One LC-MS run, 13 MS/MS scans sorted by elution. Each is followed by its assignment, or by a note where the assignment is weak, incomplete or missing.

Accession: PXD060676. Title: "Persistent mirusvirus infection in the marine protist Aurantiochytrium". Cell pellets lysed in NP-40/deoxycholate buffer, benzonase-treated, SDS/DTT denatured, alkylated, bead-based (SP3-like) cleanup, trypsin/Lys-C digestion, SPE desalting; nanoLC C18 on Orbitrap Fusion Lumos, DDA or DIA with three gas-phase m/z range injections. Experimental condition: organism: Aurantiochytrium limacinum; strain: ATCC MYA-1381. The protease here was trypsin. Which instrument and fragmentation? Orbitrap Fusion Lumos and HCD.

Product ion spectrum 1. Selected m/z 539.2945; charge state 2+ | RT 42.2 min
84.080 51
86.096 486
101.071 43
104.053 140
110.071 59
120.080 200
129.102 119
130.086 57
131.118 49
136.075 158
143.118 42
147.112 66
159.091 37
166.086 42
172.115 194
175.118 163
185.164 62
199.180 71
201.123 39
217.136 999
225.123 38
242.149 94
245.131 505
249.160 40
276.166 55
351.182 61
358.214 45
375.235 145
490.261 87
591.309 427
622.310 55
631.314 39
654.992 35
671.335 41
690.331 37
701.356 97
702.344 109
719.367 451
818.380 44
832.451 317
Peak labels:
mz,ion
175.118,y(1)
276.166,y(2)
375.235,y(3)
490.261,y(4)
591.309,y(5)
719.367,y(6)
832.451,y(7)
245.131,b(2)
358.214,b(3)
702.344,b(6)
701.356,y(6)-H2O
351.182,y(6)-H2O(2+)
217.136,a(2)
201.123,int. VT
242.149,int. IQ
86.096,imm. L/I
101.071,imm. Q
104.053,imm. M
Assignment: MLIQTDVTR with an M+1 precursor
Certainty: high, 99%
Neutral mass: 1076.574 Da (M+1 peak)

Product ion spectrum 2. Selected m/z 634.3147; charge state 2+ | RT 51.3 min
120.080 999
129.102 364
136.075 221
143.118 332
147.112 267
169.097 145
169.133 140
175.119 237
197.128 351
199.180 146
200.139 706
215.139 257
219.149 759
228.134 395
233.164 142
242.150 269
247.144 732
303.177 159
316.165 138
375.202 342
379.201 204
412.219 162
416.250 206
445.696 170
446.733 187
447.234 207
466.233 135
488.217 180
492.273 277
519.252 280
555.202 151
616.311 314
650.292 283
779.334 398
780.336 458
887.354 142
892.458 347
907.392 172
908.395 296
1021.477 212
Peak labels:
mz,ion
175.119,y(1)
303.177,y(3)
519.252,y(5)
650.292,y(6)
779.334,y(7)
907.392,y(8)
247.144,b(2)
219.149,a(2)
120.080,imm. F
780.336,y(7) iso1
908.395,y(8) iso1
Assignment: VFLQEMSEAGR with an M+1 precursor
Certainty: high, 99%
Neutral mass: 1266.615 Da (M+1 peak)

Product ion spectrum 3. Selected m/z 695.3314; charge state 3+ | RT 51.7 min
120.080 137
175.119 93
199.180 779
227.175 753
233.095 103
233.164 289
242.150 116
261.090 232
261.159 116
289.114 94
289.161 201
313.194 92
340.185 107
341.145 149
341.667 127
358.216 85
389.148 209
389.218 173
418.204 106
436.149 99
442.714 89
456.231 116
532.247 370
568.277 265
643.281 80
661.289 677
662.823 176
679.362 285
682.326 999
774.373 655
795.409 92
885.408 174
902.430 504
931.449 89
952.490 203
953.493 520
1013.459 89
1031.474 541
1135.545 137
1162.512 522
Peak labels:
mz,ion
175.119,y(1)
456.231,y(4)
682.326,y(6)
341.667,y(6)(2+)
795.409,y(7)
1135.545,y(10)
568.277,y(10)(2+)
261.159,b(2)
389.218,b(3)
233.164,a(2)
340.185,int. IPE
341.145,int. PDQ
120.080,imm. F
Assignment: FLQLSDEDPDQIPEHSGR with an M+1 precursor
Certainty: fairly high, 90%
Neutral mass: 2082.972 Da (M+1 peak)

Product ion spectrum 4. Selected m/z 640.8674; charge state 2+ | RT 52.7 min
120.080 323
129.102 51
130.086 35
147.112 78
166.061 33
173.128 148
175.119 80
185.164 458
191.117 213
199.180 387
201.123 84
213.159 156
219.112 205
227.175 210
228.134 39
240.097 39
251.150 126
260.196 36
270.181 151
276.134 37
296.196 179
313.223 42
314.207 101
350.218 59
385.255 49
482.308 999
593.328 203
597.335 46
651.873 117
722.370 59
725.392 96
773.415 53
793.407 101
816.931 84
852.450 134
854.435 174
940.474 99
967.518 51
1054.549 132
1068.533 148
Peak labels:
mz,ion
175.119,y(1)
385.255,y(3)
482.308,y(4)
597.335,y(5)
725.392,y(6)
854.435,y(7)
967.518,y(8)
1054.549,y(9)
227.175,b(2)
314.207,b(3)
296.196,b(3)-H2O
199.180,a(2)
173.128,int. LS-CO
201.123,int. LS
Assignment: LLSIEQN(+0.98)PPIR
Certainty: high, 98%
Error: +5.2 ppm
Neutral mass: 1279.720 Da

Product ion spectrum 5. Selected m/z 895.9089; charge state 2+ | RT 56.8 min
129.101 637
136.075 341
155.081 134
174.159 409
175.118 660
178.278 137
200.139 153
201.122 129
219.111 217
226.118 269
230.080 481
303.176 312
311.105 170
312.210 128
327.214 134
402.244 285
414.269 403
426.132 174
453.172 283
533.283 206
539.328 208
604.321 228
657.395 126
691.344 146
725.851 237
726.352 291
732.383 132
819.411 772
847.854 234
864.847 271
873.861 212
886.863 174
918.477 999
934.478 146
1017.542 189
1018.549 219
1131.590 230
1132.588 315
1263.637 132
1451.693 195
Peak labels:
mz,ion
175.118,y(1)
303.176,y(2)
402.244,y(3)
533.283,y(4)
604.321,y(5)
732.383,y(6)
819.411,y(7)
918.477,y(8)
1017.542,y(9)
1131.590,y(10)
311.105,b(2)
426.132,b(3)
136.075,imm. Y
1018.549,y(9) iso1
1132.588,y(10) iso1
Assignment: YM(+15.99)DTMNVVSQAMVQR with an M+2 precursor
Certainty: high, 98%
Neutral mass: 1789.803 Da (M+2 peak)

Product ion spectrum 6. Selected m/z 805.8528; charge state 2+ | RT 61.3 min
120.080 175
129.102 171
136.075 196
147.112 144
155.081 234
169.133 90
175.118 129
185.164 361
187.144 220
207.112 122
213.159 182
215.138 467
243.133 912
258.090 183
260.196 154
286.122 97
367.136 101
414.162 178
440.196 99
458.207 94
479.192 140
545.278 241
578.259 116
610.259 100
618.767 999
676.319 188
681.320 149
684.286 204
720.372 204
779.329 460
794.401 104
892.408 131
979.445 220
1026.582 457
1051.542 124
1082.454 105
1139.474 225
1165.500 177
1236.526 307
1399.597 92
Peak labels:
mz,ion
175.118,y(1)
545.278,y(5)
676.319,y(6)
779.329,y(7)
892.408,y(8)
979.445,y(9)
1082.454,y(10)
1139.474,y(11)
1236.526,y(12)
618.767,y(12)(2+)
684.286,y(13)(2+)
243.133,b(2)
610.259,y(12)-NH3(2+)
215.138,a(2)
155.081,int. PG
258.090,int. PGC
286.122,int. MPG
458.207,int. PGCSL
Assignment: LEMPGCSLCMGNQAR with an M+1 precursor
Certainty: high, 99%
Neutral mass: 1609.691 Da (M+1 peak)

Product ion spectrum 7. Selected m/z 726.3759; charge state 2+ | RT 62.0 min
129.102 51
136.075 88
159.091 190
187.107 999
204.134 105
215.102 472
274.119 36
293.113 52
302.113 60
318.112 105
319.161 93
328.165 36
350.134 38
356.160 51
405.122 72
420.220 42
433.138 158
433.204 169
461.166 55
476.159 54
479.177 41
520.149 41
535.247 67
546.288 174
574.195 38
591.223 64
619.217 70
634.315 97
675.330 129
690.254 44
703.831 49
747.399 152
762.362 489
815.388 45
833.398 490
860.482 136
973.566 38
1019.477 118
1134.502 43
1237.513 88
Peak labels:
mz,ion
420.220,y(4)
535.247,y(5)
634.315,y(6)
747.399,y(7)
860.482,y(8)
973.566,y(9)
350.134,b(3)
479.177,b(4)
461.166,b(4)-H2O
136.075,imm. Y
Assignment: EGYEIILVDTSGR
Certainty: fairly high, 90%
Error: +4.7 ppm
Neutral mass: 1450.737 Da

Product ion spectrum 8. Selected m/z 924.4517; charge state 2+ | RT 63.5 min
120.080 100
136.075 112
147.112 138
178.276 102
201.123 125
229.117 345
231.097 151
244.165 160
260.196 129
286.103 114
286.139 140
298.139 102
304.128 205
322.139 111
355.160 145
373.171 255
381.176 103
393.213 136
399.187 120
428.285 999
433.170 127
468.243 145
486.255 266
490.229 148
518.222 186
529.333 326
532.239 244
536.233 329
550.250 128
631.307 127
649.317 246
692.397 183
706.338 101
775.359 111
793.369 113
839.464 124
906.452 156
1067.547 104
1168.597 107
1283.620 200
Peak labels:
mz,ion
147.112,y(1)
260.196,y(2)
428.285,y(4)
529.333,y(5)
692.397,y(6)
839.464,y(7)
1067.547,y(9)
1168.597,y(10)
1283.620,y(11)
229.117,b(2)
298.139,b(3)-H2O
399.187,b(4)-H2O
201.123,a(2)
120.080,imm. F
136.075,imm. Y
Assignment: IDSTFDTNNFYTPALK with an M+1 precursor
Certainty: high, 99%
Neutral mass: 1846.889 Da (M+1 peak)

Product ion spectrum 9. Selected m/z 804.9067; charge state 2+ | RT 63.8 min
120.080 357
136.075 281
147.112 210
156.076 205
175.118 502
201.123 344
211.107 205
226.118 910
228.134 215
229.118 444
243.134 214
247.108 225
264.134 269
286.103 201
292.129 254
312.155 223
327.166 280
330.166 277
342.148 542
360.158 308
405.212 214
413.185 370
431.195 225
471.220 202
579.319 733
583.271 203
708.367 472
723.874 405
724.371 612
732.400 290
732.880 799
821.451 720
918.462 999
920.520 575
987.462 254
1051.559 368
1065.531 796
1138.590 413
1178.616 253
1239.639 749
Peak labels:
mz,ion
175.118,y(1)
708.367,y(5)
821.451,y(6)
920.520,y(7)
1051.559,y(8)
1138.590,y(9)
1239.639,y(10)
732.880,y(12)(2+)
471.220,b(5)
723.874,y(12)-H2O(2+)
724.371,y(12)-NH3(2+)
327.166,int. PQT
136.075,imm. Y
Assignment: GSPQTSMVLE(+14.02)QYVR
Certainty: medium, 80%
Neutral mass: 1607.799 Da

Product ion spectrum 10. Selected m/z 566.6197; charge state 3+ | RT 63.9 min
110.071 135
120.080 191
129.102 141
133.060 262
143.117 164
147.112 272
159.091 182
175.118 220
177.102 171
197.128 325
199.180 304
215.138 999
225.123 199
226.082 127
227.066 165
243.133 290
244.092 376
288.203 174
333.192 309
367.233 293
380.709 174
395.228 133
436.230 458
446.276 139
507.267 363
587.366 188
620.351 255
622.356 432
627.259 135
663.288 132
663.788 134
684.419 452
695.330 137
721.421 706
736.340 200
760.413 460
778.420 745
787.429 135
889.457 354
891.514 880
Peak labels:
mz,ion
175.118,y(1)
288.203,y(2)
587.366,y(4)
684.419,y(5)
787.429,y(6)
436.230,b(4)
695.330,b(6)
110.071,imm. H
159.091,imm. W
Assignment: HLNAMQTNCPWLLR with an M+1 precursor
Certainty: high, 99%
Neutral mass: 1696.837 Da (M+1 peak)

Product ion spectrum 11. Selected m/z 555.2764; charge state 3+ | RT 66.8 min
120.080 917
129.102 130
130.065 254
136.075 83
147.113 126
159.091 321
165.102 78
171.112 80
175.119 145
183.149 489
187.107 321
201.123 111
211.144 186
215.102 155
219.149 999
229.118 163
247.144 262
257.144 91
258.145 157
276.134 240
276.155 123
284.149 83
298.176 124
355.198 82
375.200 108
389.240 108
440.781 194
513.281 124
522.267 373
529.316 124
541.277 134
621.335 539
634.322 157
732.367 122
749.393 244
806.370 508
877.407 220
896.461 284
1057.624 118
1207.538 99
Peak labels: nothing assigned
Assignment: no reliable match
Neutral mass: 1662.807 Da

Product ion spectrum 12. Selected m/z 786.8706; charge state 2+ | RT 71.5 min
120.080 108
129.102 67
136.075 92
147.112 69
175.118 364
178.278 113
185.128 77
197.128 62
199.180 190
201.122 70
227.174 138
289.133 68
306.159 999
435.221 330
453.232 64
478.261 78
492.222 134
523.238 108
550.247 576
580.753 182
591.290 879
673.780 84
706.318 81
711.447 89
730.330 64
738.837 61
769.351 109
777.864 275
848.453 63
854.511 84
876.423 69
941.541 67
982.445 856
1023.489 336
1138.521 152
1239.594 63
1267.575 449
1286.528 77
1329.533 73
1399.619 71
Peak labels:
mz,ion
175.118,y(1)
306.159,y(2)
492.222,y(4)
591.290,y(5)
706.318,y(6)
876.423,y(8)
1023.489,y(9)
673.780,y(12)(2+)
730.330,y(13)(2+)
227.174,b(2)
435.221,b(4)
550.247,b(5)
982.445,b(9)
1267.575,b(12)
289.133,y(2)-NH3
1329.533,y(12)-NH3
199.180,a(2)
777.864,parent-H2O(2+)
185.128,int. LA
120.080,imm. F
Assignment: ILADDFGLDVGEMR with a sodium ion in place of a proton (+21.982 Da) (unlocalised)
Certainty: fairly high, 90%
Neutral mass: 1571.727 Da

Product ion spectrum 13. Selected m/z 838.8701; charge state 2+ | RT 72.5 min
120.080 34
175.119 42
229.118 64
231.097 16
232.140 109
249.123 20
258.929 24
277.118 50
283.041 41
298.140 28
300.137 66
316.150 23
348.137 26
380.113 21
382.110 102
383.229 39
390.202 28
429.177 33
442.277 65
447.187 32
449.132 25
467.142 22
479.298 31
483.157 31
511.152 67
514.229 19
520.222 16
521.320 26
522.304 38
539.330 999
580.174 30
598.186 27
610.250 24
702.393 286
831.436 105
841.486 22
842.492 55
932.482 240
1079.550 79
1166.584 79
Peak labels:
mz,ion
175.119,y(1)
232.140,y(2)
442.277,y(4)
539.330,y(5)
702.393,y(6)
831.436,y(7)
932.482,y(8)
1079.550,y(9)
1166.584,y(10)
283.041,b(2)
382.110,b(3)
511.152,b(4)
598.186,b(5)
522.304,y(5)-NH3
580.174,b(5)-H2O
483.157,a(4)
229.118,int. VE
231.097,int. TE
249.123,int. FT
298.140,int. VES-H2O
316.150,int. VES
380.113,int. C(+47.98)VE
467.142,int. C(+47.98)VES
120.080,imm. F
Assignment: MC(+47.98)VESFTEYPPLGR
Certainty: fairly high, 90%
Error: +2.1 ppm
Neutral mass: 1675.726 Da